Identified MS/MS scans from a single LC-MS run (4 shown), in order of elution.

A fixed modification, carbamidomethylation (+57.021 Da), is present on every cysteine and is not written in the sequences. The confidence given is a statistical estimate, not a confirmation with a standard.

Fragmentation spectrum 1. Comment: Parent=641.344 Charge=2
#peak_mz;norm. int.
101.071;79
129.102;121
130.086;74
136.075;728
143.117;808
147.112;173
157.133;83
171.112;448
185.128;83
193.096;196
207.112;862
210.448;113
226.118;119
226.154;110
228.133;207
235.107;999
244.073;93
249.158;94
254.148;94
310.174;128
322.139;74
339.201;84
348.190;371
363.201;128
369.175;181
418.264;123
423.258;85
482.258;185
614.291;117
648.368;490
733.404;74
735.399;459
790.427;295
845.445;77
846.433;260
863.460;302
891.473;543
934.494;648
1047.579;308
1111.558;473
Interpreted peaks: 235.11 b2; 207.11 a2; 136.08 imm. Y; 934.49 y8; 648.37 y5; 735.40 y6; 348.19 b3; 1047.58 y9; 863.46 y7; 846.43 y7-NH3; 147.11 y1; 310.17 y2; 129.10 y1-H2O; 226.12 internal PQ; 423.26 y3; 339.20 internal PQL; 157.13 internal LA-CO; 185.13 internal LA; 101.07 imm. Q; 845.45 y7-H2O; 130.09 y1-NH3
Candidate peptides: {"AYLAQSPQLYK": "99%"}

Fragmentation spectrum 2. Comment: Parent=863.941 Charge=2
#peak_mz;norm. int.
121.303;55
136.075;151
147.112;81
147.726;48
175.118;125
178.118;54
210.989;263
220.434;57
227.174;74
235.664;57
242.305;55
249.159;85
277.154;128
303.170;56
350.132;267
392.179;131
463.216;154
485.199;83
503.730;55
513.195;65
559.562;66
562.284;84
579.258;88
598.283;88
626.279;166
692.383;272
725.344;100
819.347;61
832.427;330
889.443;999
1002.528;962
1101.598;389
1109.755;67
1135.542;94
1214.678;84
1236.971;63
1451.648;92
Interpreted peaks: 889.44 y11; 1002.53 y12; 1101.60 y13; 832.43 y10; 350.13 b3; 626.28 b5; 136.08 imm. Y; 392.18 internal DYL; 277.15 internal YL; 175.12 y1; 725.34 b6; 1135.54 b12-H2O; 598.28 a5; 249.16 internal YL-CO; 1214.68 y14; 485.20 a4; 513.20 b4
Candidate peptides: {"AYDYLVIGGGSGGIASAR": "90%"}

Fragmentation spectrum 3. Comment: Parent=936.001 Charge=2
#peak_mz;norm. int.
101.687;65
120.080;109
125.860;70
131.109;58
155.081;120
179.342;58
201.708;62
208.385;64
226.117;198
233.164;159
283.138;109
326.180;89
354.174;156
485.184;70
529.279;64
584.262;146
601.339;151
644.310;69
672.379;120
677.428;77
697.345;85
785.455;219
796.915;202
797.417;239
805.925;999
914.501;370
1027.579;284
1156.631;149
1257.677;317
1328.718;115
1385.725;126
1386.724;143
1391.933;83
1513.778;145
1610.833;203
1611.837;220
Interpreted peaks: 805.93 y16++; 914.50 y8; 1257.68 y11; 1027.58 y9; 797.42 y16-NH3++; 1611.84 y16 M+1; 785.46 y7; 1610.83 y16; 796.92 y16-H2O++; 226.12 internal PGA; 233.16 a2; 354.17 internal PGAGA; 601.34 y5; 1156.63 y10; 1513.78 y15; 1386.72 y13 M+1; 1385.73 y13; 155.08 internal PG; 672.38 y6; 1328.72 y12; 283.14 internal PGAG; 120.08 imm. F
Candidate peptides: {"FLPGAGATEIELANQIAR": "99%"}

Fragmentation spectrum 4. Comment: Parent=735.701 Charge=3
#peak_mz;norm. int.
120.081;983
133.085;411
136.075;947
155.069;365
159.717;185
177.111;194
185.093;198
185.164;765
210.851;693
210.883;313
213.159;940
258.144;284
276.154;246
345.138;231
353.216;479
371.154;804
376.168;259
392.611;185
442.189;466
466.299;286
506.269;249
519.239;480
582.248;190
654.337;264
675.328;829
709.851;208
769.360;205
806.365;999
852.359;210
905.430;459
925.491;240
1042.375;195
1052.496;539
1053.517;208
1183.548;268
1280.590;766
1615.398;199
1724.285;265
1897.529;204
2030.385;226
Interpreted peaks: 806.37 y7; 120.08 imm. F; 213.16 b2; 675.33 y6; 371.15 internal PSAD; 1280.59 y11; 185.16 a2; 1052.50 y9; 519.24 y4; 442.19 internal PSADA; 905.43 y8; 466.30 b5-H2O; 258.14 y2-H2O; 1183.55 y10; 376.17 internal PMF; 276.15 y2; 925.49 b10; 345.14 internal SADA; 1053.52 y20++; 769.36 y14++; 185.09 internal PS
Candidate peptides: {"VIISAPSADAPMFVMGVNEEK": "99%"}

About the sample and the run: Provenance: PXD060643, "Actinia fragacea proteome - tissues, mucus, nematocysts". The biological source of the sample is Actinia fragacea. Peptides were produced with trypsin as the protease. Instrument for these spectra: Q Exactive HF.